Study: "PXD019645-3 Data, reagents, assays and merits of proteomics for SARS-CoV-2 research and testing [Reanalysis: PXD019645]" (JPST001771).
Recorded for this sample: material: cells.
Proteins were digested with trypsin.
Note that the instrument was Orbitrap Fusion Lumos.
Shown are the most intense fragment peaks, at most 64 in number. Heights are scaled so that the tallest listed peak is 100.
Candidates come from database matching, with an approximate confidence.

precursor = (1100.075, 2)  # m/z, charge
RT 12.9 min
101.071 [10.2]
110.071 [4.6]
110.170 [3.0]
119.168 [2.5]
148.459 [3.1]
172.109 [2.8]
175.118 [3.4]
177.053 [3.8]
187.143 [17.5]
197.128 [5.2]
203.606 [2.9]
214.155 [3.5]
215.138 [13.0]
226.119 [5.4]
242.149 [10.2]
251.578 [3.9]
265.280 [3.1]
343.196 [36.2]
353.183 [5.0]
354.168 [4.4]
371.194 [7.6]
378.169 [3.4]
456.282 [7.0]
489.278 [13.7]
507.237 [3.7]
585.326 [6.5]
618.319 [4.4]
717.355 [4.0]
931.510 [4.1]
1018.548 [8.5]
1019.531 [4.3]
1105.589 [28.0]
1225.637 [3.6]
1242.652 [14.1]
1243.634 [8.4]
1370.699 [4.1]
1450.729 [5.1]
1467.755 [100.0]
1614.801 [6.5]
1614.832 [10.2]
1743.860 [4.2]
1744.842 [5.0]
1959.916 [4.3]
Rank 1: TIQIEFPQHSSSLLESLNR
Chance of being right: 99%
Formula: C96H155N27O32; Share of listed intensity explained: 82%; Bonds covered: 13 of 18; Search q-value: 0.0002
Fragment ions: 101.071 = immonium Q | 110.071 = immonium H | 175.118 = y1 | 187.143 = a2 | 197.128 = b2-H2O | 214.155 = int IQ-CO | 215.138 = b2 | 226.119 = int PQ | 242.149 = int IQ | 343.196 = b3 | 353.183 = int QIE-H2O | 371.194 = int QIE | 456.282 = b4 | 489.278 = y4 | 585.326 = b5 | 618.319 = y5 | 931.510 = y8 | 1018.548 = y9 | 1105.589 = y10 | 1242.652 = y11 | 1370.699 = y12 | 1450.729 = b13-H2O | 1467.755 = y13 | 1614.832 = y14 | 1743.860 = y15